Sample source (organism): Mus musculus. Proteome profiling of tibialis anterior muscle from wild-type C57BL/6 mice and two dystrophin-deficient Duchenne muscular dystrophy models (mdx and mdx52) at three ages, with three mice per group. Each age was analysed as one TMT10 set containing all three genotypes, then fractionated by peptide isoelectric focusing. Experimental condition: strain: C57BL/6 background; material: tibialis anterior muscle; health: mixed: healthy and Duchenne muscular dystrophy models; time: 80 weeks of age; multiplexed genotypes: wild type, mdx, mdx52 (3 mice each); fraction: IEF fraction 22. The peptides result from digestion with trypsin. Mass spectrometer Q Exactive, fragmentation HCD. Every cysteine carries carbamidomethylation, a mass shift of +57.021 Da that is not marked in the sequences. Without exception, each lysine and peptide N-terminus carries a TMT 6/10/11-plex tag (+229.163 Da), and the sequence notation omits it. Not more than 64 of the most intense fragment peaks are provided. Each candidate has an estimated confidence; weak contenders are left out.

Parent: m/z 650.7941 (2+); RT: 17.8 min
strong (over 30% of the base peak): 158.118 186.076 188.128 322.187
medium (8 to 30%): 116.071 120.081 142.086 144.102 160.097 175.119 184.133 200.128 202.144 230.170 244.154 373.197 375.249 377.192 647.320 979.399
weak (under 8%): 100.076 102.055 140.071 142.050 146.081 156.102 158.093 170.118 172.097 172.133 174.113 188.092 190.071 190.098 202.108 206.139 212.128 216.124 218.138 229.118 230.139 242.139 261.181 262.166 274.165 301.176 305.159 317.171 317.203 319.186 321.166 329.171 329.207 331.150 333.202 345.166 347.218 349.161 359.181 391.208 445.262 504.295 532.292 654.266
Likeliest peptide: SQSDCGDFR, 0.98
Modified residues: only the fixed ones
Chemical formula: C49[13C]4H82N15[15N]O20S
Calculated mass: 1299.5717 Da
Bonds covered: 6 of 8
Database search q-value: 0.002
Protein match: CapZ-interacting protein (Rcsd1, Q3UZA1)
Residues: 177-185
Protein's organism: Mus musculus
Residues whose order the peaks leave open: C5-D7
Ions assigned: y1 +R = 175.119, y2 +F = 322.187, y5 +CGD = 654.266, b1 +S = 317.203, b2 +Q = 445.262, b3 +S = 532.292, b4 +D = 647.320, b7 +CGD = 979.399, y1-NH3 = 158.093, y2-NH3 = 305.159, a3 = 504.295, imm F = 120.081, cleaved tag = 230.170